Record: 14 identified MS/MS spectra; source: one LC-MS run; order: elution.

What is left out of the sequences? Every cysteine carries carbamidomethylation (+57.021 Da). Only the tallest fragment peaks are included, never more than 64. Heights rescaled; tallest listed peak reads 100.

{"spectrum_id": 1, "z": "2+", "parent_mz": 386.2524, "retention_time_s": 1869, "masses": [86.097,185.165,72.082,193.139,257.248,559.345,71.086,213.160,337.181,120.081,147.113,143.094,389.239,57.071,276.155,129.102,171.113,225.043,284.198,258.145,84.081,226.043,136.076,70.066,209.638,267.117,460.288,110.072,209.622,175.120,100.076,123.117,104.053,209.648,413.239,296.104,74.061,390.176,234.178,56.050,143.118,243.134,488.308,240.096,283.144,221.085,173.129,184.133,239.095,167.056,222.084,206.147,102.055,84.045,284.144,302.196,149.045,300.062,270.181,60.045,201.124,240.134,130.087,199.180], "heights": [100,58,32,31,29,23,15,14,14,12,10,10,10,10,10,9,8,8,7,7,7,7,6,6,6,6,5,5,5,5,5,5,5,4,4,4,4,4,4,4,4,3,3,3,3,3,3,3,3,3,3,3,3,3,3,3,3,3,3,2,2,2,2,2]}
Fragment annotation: 147.11 y1+ | 276.16 y2+ | 389.24 y3+ | 488.31 y4+ | 559.35 y5+ | 213.16 b2+ | 284.20 b3+ | 129.10 y1-H2O+ | 130.09 y1-NH3+ | 258.15 y2-H2O+ | 185.17 a2+ | 143.12 internal-VA-CO | 171.11 internal-VA | 243.13 internal-LE | 270.18 internal-VAV | 413.24 internal-AVLE | 72.08 immonium V | 84.05 immonium E-H2O | 84.08 immonium K-NH3 | 86.10 immonium L/I | 102.06 immonium E
Candidate peptides:
1) LVAVLEK - almost certain
Formula: C36H66N8O10; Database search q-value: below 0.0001; Organism: Cupriavidus necator; Measured neutral mass: 770.490 Da

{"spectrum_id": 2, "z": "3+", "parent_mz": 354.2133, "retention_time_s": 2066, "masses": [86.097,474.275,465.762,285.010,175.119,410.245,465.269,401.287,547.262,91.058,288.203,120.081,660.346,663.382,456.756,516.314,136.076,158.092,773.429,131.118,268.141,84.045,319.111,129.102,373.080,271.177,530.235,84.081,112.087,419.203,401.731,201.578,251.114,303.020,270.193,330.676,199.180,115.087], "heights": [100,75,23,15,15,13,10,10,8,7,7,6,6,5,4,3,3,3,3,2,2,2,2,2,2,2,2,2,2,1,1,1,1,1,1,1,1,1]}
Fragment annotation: 175.12 y1+ | 288.20 y2+ | 401.29 y3+ | 516.31 y4+ | 663.38 y5+ | 410.25 y6++ | 474.28 y7++ | 660.35 b5+ | 330.68 b5++ | 773.43 b6+ | 158.09 y1-NH3+ | 270.19 y2-H2O+ | 271.18 y2-NH3+ | 401.73 y6-NH3++ | 465.27 y7-H2O++ | 465.76 y7-NH3++ | 419.20 internal-RFD | 547.26 internal-QRFD | 84.05 immonium Q-NH3 | 86.10 immonium L/I | 112.09 immonium R-NH3 | 120.08 immonium F
Candidate peptides:
1) IQRFDILR - almost certain
Formula: C48H81N15O12; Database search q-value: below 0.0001; Organism: Cupriavidus necator; Measured neutral mass: 1059.618 Da

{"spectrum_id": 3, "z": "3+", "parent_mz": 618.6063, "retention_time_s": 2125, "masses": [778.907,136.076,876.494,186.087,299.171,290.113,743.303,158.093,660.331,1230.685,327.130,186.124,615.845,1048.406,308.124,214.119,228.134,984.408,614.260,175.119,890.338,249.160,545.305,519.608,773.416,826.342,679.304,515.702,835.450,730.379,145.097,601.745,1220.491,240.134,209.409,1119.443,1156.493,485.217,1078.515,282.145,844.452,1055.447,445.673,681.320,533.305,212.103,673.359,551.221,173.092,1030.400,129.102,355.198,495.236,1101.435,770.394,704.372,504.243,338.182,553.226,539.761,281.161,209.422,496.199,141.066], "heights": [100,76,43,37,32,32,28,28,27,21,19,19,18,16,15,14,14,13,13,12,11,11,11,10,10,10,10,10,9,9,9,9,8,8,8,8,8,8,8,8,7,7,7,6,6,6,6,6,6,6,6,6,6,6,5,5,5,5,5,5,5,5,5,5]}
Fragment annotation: 175.12 y1+ | 338.18 y2+ | 485.22 y3+ | 614.26 y4+ | 743.30 y5+ | 890.34 y6+ | 445.67 y6++ | 496.20 y7++ | 1048.41 y8+ | 1119.44 y9+ | 1220.49 y10+ | 308.12 b3+ | 158.09 y1-NH3+ | 679.30 y5-CH4SO+ | 826.34 y6-CH4SO+ | 984.41 y8-CH4SO+ | 1030.40 y8-H2O+ | 515.70 y8-H2O++ | 1055.45 y9-CH4SO+ | 1101.44 y9-H2O+ | 551.22 y9-H2O++ | 1156.49 y10-CH4SO+ | 601.75 y10-H2O++ | 290.11 b3-H2O+ | 136.08 immonium Y
Candidate peptides:
1) GSYLNVTAGTM(ox)EEM(ox)YR - almost certain
Formula: C77H120N20O29S2; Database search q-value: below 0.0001; Measured neutral mass: 1852.797 Da
Another precursor seems to contribute: NAIPNDPEKPFVTSGIR, charge 3, m/z 619.00; its peaks: 186.09 b2+ | 299.17 b3+ | 533.31 y5+ | 876.49 y8+ | 1230.69 y11+

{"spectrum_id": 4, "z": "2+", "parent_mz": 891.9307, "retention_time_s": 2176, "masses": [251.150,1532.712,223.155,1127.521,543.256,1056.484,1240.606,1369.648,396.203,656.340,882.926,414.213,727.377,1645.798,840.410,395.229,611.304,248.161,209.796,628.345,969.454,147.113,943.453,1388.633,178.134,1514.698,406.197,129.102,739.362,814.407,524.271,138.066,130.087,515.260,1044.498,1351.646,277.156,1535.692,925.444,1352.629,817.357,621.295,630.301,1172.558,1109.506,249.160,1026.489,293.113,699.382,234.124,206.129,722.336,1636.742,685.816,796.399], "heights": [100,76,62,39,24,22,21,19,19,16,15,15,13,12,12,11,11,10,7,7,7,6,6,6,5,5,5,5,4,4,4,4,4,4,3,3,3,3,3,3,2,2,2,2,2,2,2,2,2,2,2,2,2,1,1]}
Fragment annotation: 147.11 y1+ | 248.16 y2+ | 395.23 y3+ | 524.27 y4+ | 611.30 y5+ | 739.36 y6+ | 840.41 y7+ | 969.45 y8+ | 1056.48 y9+ | 1127.52 y10+ | 1240.61 y11+ | 1369.65 y12+ | 1532.71 y13+ | 1645.80 y14+ | 251.15 b2+ | 414.21 b3+ | 543.26 b4+ | 656.34 b5+ | 727.38 b6+ | 814.41 b7+ | 943.45 b8+ | 1044.50 b9+ | 1172.56 b10+ | 630.30 b11++ | 1388.63 b12+ | 1535.69 b13+ | 1636.74 b14+ | 129.10 y1-H2O+ | 130.09 y1-NH3+ | 722.34 y6-NH3+ | 1109.51 y10-H2O+ | 1351.65 y12-H2O+ | 1352.63 y12-NH3+ | 1514.70 y13-H2O+ | 396.20 b3-H2O+ | 796.40 b7-H2O+ | 925.44 b8-H2O+ | 1026.49 b9-H2O+ | 621.30 b11-H2O++ | 685.82 b12-H2O++ | 223.16 a2+ | 515.26 a4+ | 628.35 a5+ | 699.38 a6+ | 882.93 prec-H2O++ | 249.16 internal-LY-CO | 277.16 internal-LY | 293.11 internal-YE | 406.20 internal-LYE
Candidate peptides:
1) HLYEIASETQSEFTK - almost certain
Formula: C79H119N19O28; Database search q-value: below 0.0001; Organism: Cupriavidus necator; Measured neutral mass: 1781.847 Da

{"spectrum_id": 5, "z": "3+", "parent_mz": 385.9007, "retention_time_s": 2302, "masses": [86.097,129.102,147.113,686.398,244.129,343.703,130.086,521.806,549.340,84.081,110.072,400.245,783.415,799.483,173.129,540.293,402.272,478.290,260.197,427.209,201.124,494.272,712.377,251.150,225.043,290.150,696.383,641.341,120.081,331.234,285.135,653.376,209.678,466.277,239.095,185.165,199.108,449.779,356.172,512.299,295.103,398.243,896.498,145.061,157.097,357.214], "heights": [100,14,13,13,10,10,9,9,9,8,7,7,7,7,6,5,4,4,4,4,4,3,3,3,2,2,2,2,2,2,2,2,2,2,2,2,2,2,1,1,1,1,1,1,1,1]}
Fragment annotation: 147.11 y1+ | 260.20 y2+ | 331.23 y3+ | 402.27 y4+ | 549.34 y5+ | 686.40 y6+ | 343.70 y6++ | 799.48 y7+ | 400.25 y7++ | 449.78 y8++ | 478.29 y9++ | 521.81 y10++ | 201.12 b2+ | 357.21 b4+ | 896.50 b9+ | 129.10 y1-H2O+ | 130.09 y1-NH3+ | 173.13 a2+ | 145.06 internal-SG | 157.10 internal-GV | 244.13 internal-SGV | 251.15 internal-IH | 285.14 internal-HF | 290.15 internal-FAA | 356.17 internal-HFA | 427.21 internal-HFAA | 84.08 immonium K-NH3 | 86.10 immonium L/I | 110.07 immonium H | 120.08 immonium F
Candidate peptides:
1) ISGVIHFAALK - almost certain
Formula: C55H90N14O13; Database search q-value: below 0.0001; Organism: Cupriavidus necator; Measured neutral mass: 1154.680 Da

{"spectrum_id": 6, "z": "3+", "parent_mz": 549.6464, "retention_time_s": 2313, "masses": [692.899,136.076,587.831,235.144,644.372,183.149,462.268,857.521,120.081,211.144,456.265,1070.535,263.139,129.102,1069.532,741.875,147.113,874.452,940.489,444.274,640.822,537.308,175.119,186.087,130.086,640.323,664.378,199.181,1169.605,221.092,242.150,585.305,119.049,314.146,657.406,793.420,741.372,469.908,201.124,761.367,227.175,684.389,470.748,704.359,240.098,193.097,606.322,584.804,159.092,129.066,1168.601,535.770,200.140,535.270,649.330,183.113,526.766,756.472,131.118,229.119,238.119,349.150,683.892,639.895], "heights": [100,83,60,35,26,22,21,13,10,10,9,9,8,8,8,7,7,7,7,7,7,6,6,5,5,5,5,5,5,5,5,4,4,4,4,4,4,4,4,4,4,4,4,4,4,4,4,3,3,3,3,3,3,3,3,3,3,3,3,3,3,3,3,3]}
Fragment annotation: 175.12 y1+ | 444.27 y8++ | 537.31 y10++ | 587.83 y11++ | 644.37 y12++ | 692.90 y13++ | 462.27 y13+++ | 263.14 b2+ | 683.89 y13-H2O++ | 684.39 b13-H2O++ | 235.14 a2+ | 183.11 internal-VT-H2O | 183.15 internal-PL-CO | 201.12 internal-VT | 211.14 internal-PL | 136.08 immonium Y
Candidate peptides:
1) YVPLTADRVTGIVSR - highly likely
Formula: C73H123N21O22; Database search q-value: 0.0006; Organism: Cupriavidus necator; Measured neutral mass: 1645.917 Da

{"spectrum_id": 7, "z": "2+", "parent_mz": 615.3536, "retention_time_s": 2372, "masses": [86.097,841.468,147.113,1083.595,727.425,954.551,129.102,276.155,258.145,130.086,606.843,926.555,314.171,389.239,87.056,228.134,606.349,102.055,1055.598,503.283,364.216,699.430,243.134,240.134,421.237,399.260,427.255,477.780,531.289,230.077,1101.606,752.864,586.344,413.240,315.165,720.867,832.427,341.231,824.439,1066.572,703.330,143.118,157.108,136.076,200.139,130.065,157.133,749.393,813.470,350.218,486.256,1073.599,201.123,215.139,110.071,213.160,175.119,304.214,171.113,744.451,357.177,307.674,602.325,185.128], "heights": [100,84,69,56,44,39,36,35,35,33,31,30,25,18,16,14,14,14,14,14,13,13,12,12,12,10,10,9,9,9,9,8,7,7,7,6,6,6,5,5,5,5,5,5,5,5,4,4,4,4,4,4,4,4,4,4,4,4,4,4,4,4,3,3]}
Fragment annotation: 147.11 y1+ | 276.16 y2+ | 389.24 y3+ | 503.28 y4+ | 1073.60 y9+ | 341.23 b3+ | 307.67 b5++ | 727.43 b6+ | 364.22 b6++ | 841.47 b7+ | 421.24 b7++ | 954.55 b8+ | 477.78 b8++ | 1083.60 b9+ | 129.10 y1-H2O+ | 130.09 y1-NH3+ | 258.15 y2-H2O+ | 486.26 y4-NH3+ | 1055.60 y9-H2O+ | 824.44 b7-NH3+ | 1066.57 b9-NH3+ | 699.43 a6+ | 813.47 a7+ | 926.56 a8+ | 606.35 prec-H2O++ | 606.84 prec-NH3++ | 157.13 internal-LA-CO | 185.13 internal-LA | 200.14 internal-LN-CO | 215.14 internal-LE-CO | 228.13 internal-LN | 243.13 internal-LE | 357.18 internal-NLE | 86.10 immonium L/I | 87.06 immonium N | 102.06 immonium E
Candidate peptides:
1) RLASWLNLEK - almost certain
Formula: C56H92N16O15; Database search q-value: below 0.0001; Organism: Cupriavidus necator; Measured neutral mass: 1228.693 Da
Another precursor seems to contribute: GGDIVGDHTVM(ox)FAGIGER, charge 3, m/z 616.30; its peaks: 175.12 y1+ | 230.08 b3+ | 531.29 y5+ | 602.33 y6+ | 749.39 y7+

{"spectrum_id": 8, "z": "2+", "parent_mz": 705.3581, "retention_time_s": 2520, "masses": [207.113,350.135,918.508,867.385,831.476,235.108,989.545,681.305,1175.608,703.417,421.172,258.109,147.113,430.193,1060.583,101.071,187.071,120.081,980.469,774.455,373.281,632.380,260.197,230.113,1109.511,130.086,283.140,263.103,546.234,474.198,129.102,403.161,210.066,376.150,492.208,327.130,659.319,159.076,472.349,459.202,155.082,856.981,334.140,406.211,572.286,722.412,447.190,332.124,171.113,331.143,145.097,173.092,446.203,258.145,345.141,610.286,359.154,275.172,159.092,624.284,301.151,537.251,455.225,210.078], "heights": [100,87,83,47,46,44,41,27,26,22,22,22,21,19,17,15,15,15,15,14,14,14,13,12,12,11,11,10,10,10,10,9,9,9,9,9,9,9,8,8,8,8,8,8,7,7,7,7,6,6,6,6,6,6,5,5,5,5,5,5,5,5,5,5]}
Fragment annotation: 147.11 y1+ | 260.20 y2+ | 373.28 y3+ | 472.35 y4+ | 632.38 y5+ | 703.42 y6+ | 774.46 y7+ | 831.48 y8+ | 918.51 y9+ | 989.55 y10+ | 1060.58 y11+ | 1175.61 y12+ | 235.11 b2+ | 350.14 b3+ | 421.17 b4+ | 492.21 b5+ | 129.10 y1-H2O+ | 130.09 y1-NH3+ | 332.12 b3-H2O+ | 403.16 b4-H2O+ | 474.20 b5-H2O+ | 207.11 a2+ | 159.08 internal-AS | 187.07 internal-DA | 230.11 internal-AAS | 258.11 internal-DAA | 263.10 internal-FD | 331.14 internal-ACV | 334.14 internal-FDA | 345.14 internal-DAAS | 120.08 immonium F
Candidate peptides:
1) SFDAASGAACVIIK - almost certain
Formula: C61H100N16O20S; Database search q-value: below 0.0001; Organism: Cupriavidus necator; Measured neutral mass: 1408.702 Da
Another precursor seems to contribute: ATQEIWGSMMQK, charge 2, m/z 705.33; its peaks: 173.09 b2+ | 275.17 y2+ | 301.15 b3+ | 406.21 y3+ | 430.19 b4+ | 537.25 y4+ | 624.28 y5+ | 681.31 y6+ | 867.39 y7+ | 980.47 y8+ | 1109.51 y9+

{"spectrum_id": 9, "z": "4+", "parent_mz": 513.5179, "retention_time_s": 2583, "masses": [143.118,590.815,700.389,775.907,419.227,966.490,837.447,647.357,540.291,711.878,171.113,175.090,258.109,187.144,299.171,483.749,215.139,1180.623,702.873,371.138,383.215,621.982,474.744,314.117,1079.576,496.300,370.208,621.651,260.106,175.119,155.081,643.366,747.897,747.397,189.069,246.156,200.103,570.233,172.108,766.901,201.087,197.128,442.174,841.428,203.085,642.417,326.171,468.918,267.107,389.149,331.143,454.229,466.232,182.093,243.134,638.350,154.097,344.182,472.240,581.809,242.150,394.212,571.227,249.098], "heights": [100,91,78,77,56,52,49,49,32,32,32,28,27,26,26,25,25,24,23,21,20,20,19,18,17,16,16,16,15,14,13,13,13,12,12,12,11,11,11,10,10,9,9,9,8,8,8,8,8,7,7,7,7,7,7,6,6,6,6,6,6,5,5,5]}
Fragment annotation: 175.12 y1+ | 246.16 y2+ | 383.22 y3+ | 496.30 y4+ | 643.37 y5+ | 700.39 y6+ | 837.45 y7+ | 419.23 y7++ | 966.49 y8+ | 483.75 y8++ | 1079.58 y9+ | 540.29 y9++ | 1180.62 y10+ | 590.82 y10++ | 394.21 y10+++ | 647.36 y11++ | 711.88 y12++ | 747.40 y13++ | 775.91 y14++ | 841.43 y15++ | 171.11 b2+ | 299.17 b3+ | 370.21 b4+ | 474.74 y8-H2O++ | 581.81 y10-H2O++ | 638.35 y11-H2O++ | 702.87 y12-H2O++ | 766.90 y14-H2O++ | 143.12 a2+ | 172.11 internal-QA-CO | 175.09 internal-AM-CO | 187.14 internal-IT-CO | 189.07 internal-MG | 197.13 internal-IT-H2O | 200.10 internal-QA | 201.09 internal-AE | 203.09 internal-AM | 215.14 internal-IT | 242.15 internal-LQ | 243.13 internal-EI | 249.10 internal-EH-H2O | 258.11 internal-GAE | 260.11 internal-AMG | 267.11 internal-EH | 326.17 internal-EIT-H2O | 331.14 internal-QAM | 344.18 internal-EIT | 389.15 internal-MGAE | 747.90 y13++ isotope
Candidate peptides:
1) GLQAMGAEITIEHGFIHAR - almost certain
Formula: C90H143N27O26S; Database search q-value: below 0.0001; Organism: Cupriavidus necator; Measured neutral mass: 2050.042 Da

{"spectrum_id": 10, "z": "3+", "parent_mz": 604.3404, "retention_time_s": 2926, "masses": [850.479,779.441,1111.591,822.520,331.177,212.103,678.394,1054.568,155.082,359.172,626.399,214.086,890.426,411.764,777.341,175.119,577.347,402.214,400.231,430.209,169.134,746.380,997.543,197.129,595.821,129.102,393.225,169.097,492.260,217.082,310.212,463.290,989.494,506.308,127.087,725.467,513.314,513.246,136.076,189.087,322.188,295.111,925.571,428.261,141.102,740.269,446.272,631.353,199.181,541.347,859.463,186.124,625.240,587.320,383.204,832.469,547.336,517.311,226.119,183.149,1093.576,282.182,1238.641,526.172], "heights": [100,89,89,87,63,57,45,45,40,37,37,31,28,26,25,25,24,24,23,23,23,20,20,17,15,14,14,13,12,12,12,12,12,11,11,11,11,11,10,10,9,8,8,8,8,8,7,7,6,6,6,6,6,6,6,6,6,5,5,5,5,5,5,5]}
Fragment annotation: 175.12 y1+ | 400.23 y3+ | 513.31 y4+ | 626.40 y5+ | 725.47 y6+ | 822.52 y7+ | 411.76 y7++ | 777.34 b7+ | 890.43 b8+ | 989.49 b9+ | 383.20 y3-NH3+ | 310.21 internal-IVP
Candidate peptides:
1) AGKFDEEIVPVLIPQR - almost certain
Formula: C83H135N21O24; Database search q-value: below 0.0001; Organism: Cupriavidus necator; Measured neutral mass: 1809.999 Da

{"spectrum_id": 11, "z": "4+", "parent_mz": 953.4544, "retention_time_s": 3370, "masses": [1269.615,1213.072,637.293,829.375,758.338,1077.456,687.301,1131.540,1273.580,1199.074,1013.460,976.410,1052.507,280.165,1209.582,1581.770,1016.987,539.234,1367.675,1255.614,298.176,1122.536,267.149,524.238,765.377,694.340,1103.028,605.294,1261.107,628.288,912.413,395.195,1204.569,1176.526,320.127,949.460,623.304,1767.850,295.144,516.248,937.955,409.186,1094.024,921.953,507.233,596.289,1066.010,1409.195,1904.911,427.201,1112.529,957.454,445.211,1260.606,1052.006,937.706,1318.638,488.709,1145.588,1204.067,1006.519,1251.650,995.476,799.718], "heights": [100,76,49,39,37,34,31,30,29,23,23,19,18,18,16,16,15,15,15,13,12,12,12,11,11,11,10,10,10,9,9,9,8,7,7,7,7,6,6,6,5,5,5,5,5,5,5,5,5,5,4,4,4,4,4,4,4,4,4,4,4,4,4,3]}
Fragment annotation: 395.20 y3+ | 524.24 y4+ | 687.30 y5+ | 758.34 y6+ | 829.38 y7+ | 976.41 y8+ | 488.71 y8++ | 1077.46 y9+ | 539.23 y9++ | 1176.53 y10+ | 1273.58 y11+ | 637.29 y11++ | 295.14 b2+ | 409.19 b3+ | 1251.65 b10+ | 1581.77 b13+ | 1767.85 b14+ | 1904.91 b15+ | 1016.99 b16++ | 1052.51 b17++ | 1103.03 b18++ | 1131.54 b19++ | 1213.07 b20++ | 1269.62 b21++ | 1367.68 b23++ | 623.30 y5-CH4SO+ | 694.34 y6-CH4SO+ | 765.38 y7-CH4SO+ | 912.41 y8-CH4SO+ | 1013.46 y9-CH4SO+ | 507.23 y9-CH4SO++ | 1112.53 y10-CH4SO+ | 1209.58 y11-CH4SO+ | 605.29 y11-CH4SO++ | 628.29 y11-H2O++ | 1094.02 b18-H2O++ | 1122.54 b19-H2O++ | 1204.07 b20-H2O++ | 1204.57 b20-NH3++ | 1260.61 b21-H2O++ | 1261.11 b21-NH3++ | 1409.20 b24-H2O++ | 267.15 a2+ | 280.17 internal-PVT-H2O | 298.18 internal-PVT | 320.13 internal-TM(ox)A | 445.21 internal-PVTM(ox) | 516.25 internal-PVTM(ox)A
Candidate peptides:
1) FFNFLSRPEIQSDWHQATGYLPVTM(ox)AAYEM(ox)TK - almost certain
Formula: C174H252N42O51S2; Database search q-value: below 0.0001; Organism: Cupriavidus necator; Measured neutral mass: 3809.788 Da

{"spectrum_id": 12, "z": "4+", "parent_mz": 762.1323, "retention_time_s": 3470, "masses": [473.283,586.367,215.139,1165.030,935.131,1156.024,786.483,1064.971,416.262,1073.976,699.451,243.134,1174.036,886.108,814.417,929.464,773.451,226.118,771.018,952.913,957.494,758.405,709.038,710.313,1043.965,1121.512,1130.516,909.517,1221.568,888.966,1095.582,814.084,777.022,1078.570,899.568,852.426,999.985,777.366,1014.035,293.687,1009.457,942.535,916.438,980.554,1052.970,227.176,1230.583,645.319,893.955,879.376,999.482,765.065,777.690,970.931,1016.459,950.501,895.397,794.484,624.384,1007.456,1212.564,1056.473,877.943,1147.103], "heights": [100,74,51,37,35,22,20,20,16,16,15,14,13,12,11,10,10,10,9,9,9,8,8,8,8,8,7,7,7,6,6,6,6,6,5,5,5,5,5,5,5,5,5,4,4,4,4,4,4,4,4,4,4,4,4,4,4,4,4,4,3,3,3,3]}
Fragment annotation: 416.26 y4+ | 473.28 y5+ | 586.37 y6+ | 293.69 y6++ | 699.45 y7+ | 786.48 y8+ | 899.57 y9+ | 888.97 y17++ | 957.49 y18++ | 1014.04 y19++ | 765.07 y21+++ | 814.08 y22+++ | 852.43 y23+++ | 886.11 y24+++ | 935.13 y25+++ | 243.13 b2+ | 1016.46 b17++ | 1073.98 b18++ | 1130.52 b19++ | 1174.04 b20++ | 1230.58 b21++ | 1007.46 b17-H2O++ | 1064.97 b18-H2O++ | 1121.51 b19-H2O++ | 1165.03 b20-H2O++ | 1221.57 b21-H2O++ | 215.14 a2+ | 227.18 internal-II | 814.42 y22+++ isotope
Candidate peptides:
1) EIFTDFHELHGDRTFADDLSIIGGLAR - almost certain
Formula: C136H205N37O43; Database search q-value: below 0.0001; Organism: Cupriavidus necator; Measured neutral mass: 3044.500 Da

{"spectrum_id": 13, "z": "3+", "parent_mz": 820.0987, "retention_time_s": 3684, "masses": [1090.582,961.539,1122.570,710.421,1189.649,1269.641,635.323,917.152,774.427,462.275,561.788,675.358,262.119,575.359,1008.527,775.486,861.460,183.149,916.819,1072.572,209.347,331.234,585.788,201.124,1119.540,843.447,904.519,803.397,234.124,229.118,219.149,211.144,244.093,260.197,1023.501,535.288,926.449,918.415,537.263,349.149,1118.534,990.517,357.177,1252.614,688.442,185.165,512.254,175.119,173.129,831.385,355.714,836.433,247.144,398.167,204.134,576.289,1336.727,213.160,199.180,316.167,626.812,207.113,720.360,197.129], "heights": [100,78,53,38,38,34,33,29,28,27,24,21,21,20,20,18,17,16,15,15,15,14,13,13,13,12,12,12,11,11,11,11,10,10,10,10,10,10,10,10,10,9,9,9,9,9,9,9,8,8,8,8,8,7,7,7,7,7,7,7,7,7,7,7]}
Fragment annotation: 260.20 y2+ | 331.23 y3+ | 462.28 y4+ | 575.36 y5+ | 688.44 y6+ | 904.52 y8+ | 961.54 y9+ | 1090.58 y10+ | 1189.65 y11+ | 1336.73 y12+ | 197.13 b2+ | 675.36 b6+ | 774.43 b7+ | 861.46 b8+ | 1008.53 b9+ | 1122.57 b10+ | 561.79 b10++ | 1269.64 b11+ | 635.32 b11++ | 1072.57 y10-H2O+ | 843.45 b8-H2O+ | 990.52 b9-H2O+ | 1252.61 b11-NH3+ | 626.81 b11-NH3++ | 173.13 internal-SL-CO | 201.12 internal-SL | 219.15 internal-FV-CO | 229.12 internal-VE | 234.12 internal-FN-CO | 247.14 internal-FV | 262.12 internal-FN | 316.17 internal-IMA | 349.15 internal-SFN | 576.29 internal-PHNLN
Candidate peptides:
1) VPHNLNVSFNFVEGESLIMAIK - almost certain
Formula: C112H176N28O32S; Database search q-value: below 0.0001; Organism: Cupriavidus necator; Measured neutral mass: 2457.274 Da

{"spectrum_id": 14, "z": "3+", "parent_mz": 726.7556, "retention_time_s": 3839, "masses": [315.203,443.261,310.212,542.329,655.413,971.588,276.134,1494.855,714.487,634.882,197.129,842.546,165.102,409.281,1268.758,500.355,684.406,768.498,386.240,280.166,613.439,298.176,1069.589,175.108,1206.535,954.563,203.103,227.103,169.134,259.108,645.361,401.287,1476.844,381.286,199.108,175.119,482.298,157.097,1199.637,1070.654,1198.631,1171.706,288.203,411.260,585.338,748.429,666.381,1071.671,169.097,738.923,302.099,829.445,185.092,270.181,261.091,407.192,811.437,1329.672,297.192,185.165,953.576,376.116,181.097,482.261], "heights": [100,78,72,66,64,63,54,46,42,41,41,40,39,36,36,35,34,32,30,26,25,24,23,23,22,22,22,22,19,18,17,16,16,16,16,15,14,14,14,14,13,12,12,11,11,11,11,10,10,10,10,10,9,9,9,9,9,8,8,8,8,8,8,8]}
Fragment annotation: 175.12 y1+ | 288.20 y2+ | 401.29 y3+ | 500.36 y4+ | 613.44 y5+ | 714.49 y6+ | 842.55 y7+ | 971.59 y8+ | 1070.65 y9+ | 1171.71 y10+ | 1268.76 y11+ | 634.88 y11++ | 1494.86 y13+ | 276.13 b2+ | 585.34 b5+ | 684.41 b6+ | 953.58 y8-H2O+ | 954.56 y8-NH3+ | 1476.84 y13-H2O+ | 738.92 y13-H2O++ | 259.11 b2-NH3+ | 280.17 internal-PTV-H2O | 298.18 internal-PTV | 310.21 internal-PVL | 409.28 internal-PVLV
Candidate peptides:
1) FQPVLVPEPTVEQTIVILR - almost certain
Formula: C102H168N24O28; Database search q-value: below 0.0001; Organism: Cupriavidus necator; Measured neutral mass: 2177.245 Da
Another precursor seems to contribute: TTPSIIAYMEDGEILVGAPAK, charge 3, m/z 726.04; its peaks: 203.10 b2+ | 315.20 y3+ | 386.24 y4+ | 443.26 y5+ | 542.33 y6+ | 655.41 y7+ | 768.50 y8+ | 1069.59 y11+ | 1198.63 y12+ | 1329.67 y13+

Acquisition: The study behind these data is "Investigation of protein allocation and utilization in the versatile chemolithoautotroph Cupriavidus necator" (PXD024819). The sample comes from Cupriavidus necator H16. The sample: strain: H16 (DSM 428); genome: GCA_000009285.2; material: whole cells; setting: chemostat steady state; medium: minimal medium, ammonium limitation (fructose carbon source); dilution rate: 0.20 per hour. The proteins had been digested by trypsin. Mass spectrometer: Q Exactive HF. Fragmentation method: HCD.